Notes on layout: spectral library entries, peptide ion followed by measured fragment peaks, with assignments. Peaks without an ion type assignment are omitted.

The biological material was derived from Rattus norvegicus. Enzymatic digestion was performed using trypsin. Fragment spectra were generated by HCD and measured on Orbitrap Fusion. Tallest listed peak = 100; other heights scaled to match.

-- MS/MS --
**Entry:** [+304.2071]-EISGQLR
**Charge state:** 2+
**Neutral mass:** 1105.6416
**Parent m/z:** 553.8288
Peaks
[819.4542:20] (b5)
[691.3946:13] (b4)
[673.4006:47] (y6)
[547.3411:17] (b2)
[434.2572:39] (b1)
[305.2143:28] (whole tag)
[273.1194:13] (SGQ internal)
[271.1764:13] (y2-NH3)
[175.1191:100] (y1)
[158.0924:25] (y1-NH3)
How sure: 98%

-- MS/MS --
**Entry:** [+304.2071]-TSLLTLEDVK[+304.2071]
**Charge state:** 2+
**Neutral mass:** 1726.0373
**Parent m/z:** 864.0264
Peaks
[1177.6642:39] (b8)
[1121.6718:11] (y7)
[1062.6354:15] (b7)
[1008.5910:19] (y6)
[933.5928:9] (b6)
[915.5849:16] (b6-H2O)
[907.5428:19] (y5)
[820.5108:38] (b5)
[802.4995:26] (b5-H2O)
[794.4585:24] (y4)
[719.4626:60] (b4)
[691.4675:11] (a4)
[665.4158:31] (y3)
[606.3787:66] (b3)
[588.3673:17] (b3-H2O)
[578.3837:34] (a3)
[550.3888:80] (y2)
[493.2944:51] (b2)
[475.2842:18] (b2-H2O)
[465.2996:8] (a2)
[451.3201:100] (y1)
[406.2624:43] (b1)
[378.2669:9] (a1)
[305.2145:30] (whole tag)
How sure: 99%

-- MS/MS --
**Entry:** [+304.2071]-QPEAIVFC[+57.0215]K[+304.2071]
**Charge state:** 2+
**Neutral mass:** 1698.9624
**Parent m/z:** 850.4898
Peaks
[1267.6991:9] (y8)
[942.5552:9] (b6)
[857.4877:19] (y4)
[843.4888:15] (b5)
[815.4937:7] (a5)
[758.4193:27] (y3)
[730.4050:25] (b4)
[702.4099:6] (a4)
[659.3677:11] (b3)
[611.3499:20] (y2)
[510.2917:4] (PEAIV internal)
[451.3197:45] (y1)
[433.2728:100] (b1)
[411.2234:9] (PEAI internal)
[405.2777:37] (a1)
[305.2144:33] (whole tag)
[298.1396:16] (PEA internal)
[227.1027:9] (PE internal)
[120.0811:7] (immonium F)
How sure: 99%

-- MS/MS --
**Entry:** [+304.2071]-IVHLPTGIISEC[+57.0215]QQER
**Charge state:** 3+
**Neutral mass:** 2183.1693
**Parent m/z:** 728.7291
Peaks
[1417.6730:14] (y12)
[1219.5742:10] (y10)
[1049.4696:16] (y8)
[936.3851:27] (y7)
[767.5119:12] (b4)
[720.3103:12] (y5)
[654.4264:41] (b3)
[626.4307:13] (a3)
[517.3674:100] (b2)
[418.2986:71] (b1)
[390.3037:18] (a1)
[369.2133:9] (LPTG internal)
[327.7167:31] (b3 2+)
[305.2146:27] (whole tag)
[256.1294:15] (PTG internal)
[238.1189:12] (PTG-H2O internal)
[237.1347:6] (VH internal)
[199.1081:8] (PT internal)
[181.0974:7] (PT-H2O internal)
[175.1191:18] (y1)
[171.1131:11] (GI internal)
How sure: 99%